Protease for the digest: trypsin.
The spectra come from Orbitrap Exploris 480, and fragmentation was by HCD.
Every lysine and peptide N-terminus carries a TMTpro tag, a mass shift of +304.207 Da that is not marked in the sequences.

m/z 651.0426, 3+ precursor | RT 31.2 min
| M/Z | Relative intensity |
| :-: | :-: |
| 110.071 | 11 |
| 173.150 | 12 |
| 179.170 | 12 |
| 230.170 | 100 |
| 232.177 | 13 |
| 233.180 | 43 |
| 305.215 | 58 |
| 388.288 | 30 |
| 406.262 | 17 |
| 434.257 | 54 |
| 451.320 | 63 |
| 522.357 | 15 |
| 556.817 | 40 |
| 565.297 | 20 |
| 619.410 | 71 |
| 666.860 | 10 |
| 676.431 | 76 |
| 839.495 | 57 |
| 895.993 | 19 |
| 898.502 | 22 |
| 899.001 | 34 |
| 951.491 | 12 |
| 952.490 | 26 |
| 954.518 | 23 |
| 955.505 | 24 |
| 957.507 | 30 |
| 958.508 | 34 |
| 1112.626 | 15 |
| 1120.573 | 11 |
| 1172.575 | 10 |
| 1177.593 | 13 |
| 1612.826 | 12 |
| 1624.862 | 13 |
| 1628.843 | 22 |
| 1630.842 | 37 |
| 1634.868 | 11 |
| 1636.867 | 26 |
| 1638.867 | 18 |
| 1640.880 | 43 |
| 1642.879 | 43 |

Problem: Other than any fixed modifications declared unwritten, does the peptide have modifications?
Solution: Modifications to report: none.

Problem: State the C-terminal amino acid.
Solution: Residue: lysine (K).

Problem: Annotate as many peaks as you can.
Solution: 451.320: y1, 522.357: y2, 619.410: y3, 676.431: y4, 839.495: y5, 954.518: y6, 434.257: b1, 565.297: b2, 1112.626: b4, 556.817: b4++, 666.860: b6++, 406.262: a1, 305.215: intact tag

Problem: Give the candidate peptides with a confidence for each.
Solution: EMKDYGPAK
Certainty: near certain, 99%
Not ruled out: none

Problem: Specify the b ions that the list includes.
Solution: b1, b2, b4 and b6.